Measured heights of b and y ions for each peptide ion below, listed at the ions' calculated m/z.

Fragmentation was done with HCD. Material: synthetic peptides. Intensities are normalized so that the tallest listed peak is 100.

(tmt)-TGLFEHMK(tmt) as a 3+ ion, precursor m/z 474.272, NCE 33
- 322.691(51) y(3)++
- 331.218(2) b(1)+
- 376.276(65) y(1)+
- 387.212(3) y(4)++
- 388.239(10) b(2)+
- 457.750(40) b(6)++
- 460.747(3) y(5)++
- 501.323(48) b(3)+
- 507.316(100) y(2)+
- 523.271(3) b(7)++
- 545.799(2) y(7)++
- 644.375(21) y(3)+
- 648.392(34) b(4)+
- 773.418(4) y(4)+
- 777.434(52) b(5)+
- 914.493(1) b(6)+

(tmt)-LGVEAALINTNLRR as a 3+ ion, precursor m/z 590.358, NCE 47
- 166.114(1) y(2)++
- 175.119(72) y(1)+
- 222.656(1) y(3)++
- 279.677(2) y(4)++
- 330.201(3) y(5)++
- 331.220(3) y(2)+
- 343.254(22) b(1)+
- 387.222(3) y(6)++
- 400.276(42) b(2)+
- 443.764(3) y(7)++
- 499.344(48) b(3)+
- 535.825(2) y(9)++
- 558.347(2) y(4)+
- 571.344(4) y(10)++
- 628.387(100) b(4)+
- 659.395(2) y(5)+
- 685.399(1) y(12)++
- 699.424(73) b(5)+
- 713.910(1) y(13)++
- 770.461(46) b(6)+
- 773.438(5) y(6)+
- 883.545(9) b(7)+
- 886.522(2) y(7)+
- 999.606(1) y(8)+
- 1270.723(1) y(11)+

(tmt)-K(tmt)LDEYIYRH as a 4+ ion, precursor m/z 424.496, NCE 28
- 156.077(9) y(1)+
- 238.124(3) y(3)++
- 294.218(2) b(1)++
- 294.666(4) y(4)++
- 312.178(5) y(2)+
- 350.760(3) b(2)++
- 376.198(2) y(5)++
- 408.273(42) b(3)++
- 472.794(100) b(4)++
- 475.241(63) y(3)+
- 513.969(8) b(8)+++
- 554.326(67) b(5)++
- 588.325(23) y(4)+
- 610.868(5) b(6)++
- 751.389(4) y(5)+
- 944.582(1) b(4)+